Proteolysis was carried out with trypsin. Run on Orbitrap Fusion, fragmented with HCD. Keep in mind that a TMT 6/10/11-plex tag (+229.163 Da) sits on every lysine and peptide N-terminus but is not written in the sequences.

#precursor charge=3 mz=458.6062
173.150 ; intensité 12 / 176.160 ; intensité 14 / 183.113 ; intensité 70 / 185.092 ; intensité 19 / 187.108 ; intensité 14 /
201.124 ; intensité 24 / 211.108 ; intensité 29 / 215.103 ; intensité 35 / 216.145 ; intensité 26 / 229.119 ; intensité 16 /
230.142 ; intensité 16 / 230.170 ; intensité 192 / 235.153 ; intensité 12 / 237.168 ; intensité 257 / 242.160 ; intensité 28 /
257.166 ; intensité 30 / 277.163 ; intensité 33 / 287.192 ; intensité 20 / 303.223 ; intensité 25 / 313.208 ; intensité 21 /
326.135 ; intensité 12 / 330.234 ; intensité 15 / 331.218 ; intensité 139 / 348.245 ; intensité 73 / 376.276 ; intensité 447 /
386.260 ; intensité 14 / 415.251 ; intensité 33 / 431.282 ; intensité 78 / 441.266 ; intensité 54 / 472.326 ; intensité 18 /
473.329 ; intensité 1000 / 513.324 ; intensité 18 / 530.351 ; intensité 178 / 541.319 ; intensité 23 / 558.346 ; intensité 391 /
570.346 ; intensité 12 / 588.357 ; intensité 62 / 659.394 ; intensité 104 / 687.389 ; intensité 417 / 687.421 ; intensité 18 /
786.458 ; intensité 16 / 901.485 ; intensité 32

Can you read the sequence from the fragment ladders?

The precursor ion (m/z 458.6062, charge 3+) has a neutral mass of 1372.797 Da.

Beginning at water plus a proton (19.018), read the y ions from the C-terminus:
y1 376.276: +357.258 = K(+229.16)
y2 473.329: +97.053 = P
y3 588.357: +115.028 = D
y4 687.421: +99.064 = V
Gap between the last y ion and the whole peptide (MH+): 686.38 = a gap (residues unknown)

b series, N-terminal end first, starting from the mass of a proton (1.007):
b1 331.218: +330.211 = T with the terminal +229.16
b3 558.346: +227.128 = a gap that fits A + R, or L/I + N, or Q + V (order open)
b4 687.389: +129.043 = E
b5 786.458: +99.069 = V
b6 901.485: +115.027 = D
Final b -> MH+ less water: 454.31 = a gap that fits K(+229.16) + P (order open)

So far the sequence reads T[227.128]EVDPK, with masses in place of the unread parts.

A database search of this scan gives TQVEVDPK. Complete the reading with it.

Gap 227.128 -> QV (227.127)
Peptide mass: 1372.797 Da (calculated).

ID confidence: 99%
Assignments:
mz,ion
376.276,y(1)
473.329,y(2)
237.168,y(2)++
588.357,y(3)
687.421,y(4)
331.218,b(1)
558.346,b(3)
687.389,b(4)
786.458,b(5)
901.485,b(6)
570.346,y(3)-H2O
441.266,b(2)-H2O
541.319,b(3)-NH3
303.223,a(1)
431.282,a(2)
530.351,a(3)
659.394,a(4)
187.108,int(VD-CO)
201.124,int(VE-CO)
211.108,int(VE-H2O)
215.103,int(VD)
229.119,int(VE)
230.170,tag ion